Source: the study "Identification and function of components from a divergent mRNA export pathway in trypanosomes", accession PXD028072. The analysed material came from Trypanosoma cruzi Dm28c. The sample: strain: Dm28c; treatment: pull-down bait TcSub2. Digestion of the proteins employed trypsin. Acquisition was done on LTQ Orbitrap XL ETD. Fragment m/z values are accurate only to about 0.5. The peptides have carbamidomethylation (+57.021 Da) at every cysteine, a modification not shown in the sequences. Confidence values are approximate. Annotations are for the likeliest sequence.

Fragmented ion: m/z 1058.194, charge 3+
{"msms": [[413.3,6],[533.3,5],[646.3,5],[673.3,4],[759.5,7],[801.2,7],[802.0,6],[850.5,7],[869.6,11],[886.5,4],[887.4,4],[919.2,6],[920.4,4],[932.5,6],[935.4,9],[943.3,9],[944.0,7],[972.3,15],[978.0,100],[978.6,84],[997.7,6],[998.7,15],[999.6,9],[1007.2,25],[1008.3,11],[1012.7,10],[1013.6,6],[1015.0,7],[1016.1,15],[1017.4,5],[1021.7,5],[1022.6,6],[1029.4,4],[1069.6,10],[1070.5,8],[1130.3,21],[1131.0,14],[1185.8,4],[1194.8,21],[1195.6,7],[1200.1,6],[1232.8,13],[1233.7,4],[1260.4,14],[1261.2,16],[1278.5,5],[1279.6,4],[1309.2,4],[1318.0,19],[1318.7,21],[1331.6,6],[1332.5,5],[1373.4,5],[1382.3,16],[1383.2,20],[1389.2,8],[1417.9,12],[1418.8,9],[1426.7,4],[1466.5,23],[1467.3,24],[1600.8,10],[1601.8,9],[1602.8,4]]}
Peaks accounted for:
- y5, 533.3
- y6, 646.3
- y7, 759.5
- y10, 1012.7
- y11, 1069.6
- y12, 1232.8
- y16, 1600.8
- y16^2, 801.2
- y17^2, 869.6
- y18^2, 943.3
- y19^2, 1007.2
- y21^2, 1130.3
- y22^2, 1194.8
- y23^2, 1260.4
- y24^2, 1318.0
- y25^2, 1382.3
- y26^2, 1417.9
- y27^2, 1466.5
- y27^3, 978.0
- y22-H2O^2, 1185.8
- y25-H2O^2, 1373.4
- y10 M+1, 1013.6
- y11 M+1, 1070.5
- y12 M+1, 1233.7
- y16 M+1, 1601.8
Call: AGLPAEDMEFVQFHPTGIYGPGVLITEGAR
Conf.: 99%
Also possible: -
Mods: none
Monoisotopic mass: 3171.5699 Da
Intensity explained: 48%
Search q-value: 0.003
Protein's organism: Trypanosoma cruzi
Measured neutral mass: 3171.560 Da
Residues whose order the peaks leave open: A1-L3, F10-V11, P15-I18, P21-V23, T26-R30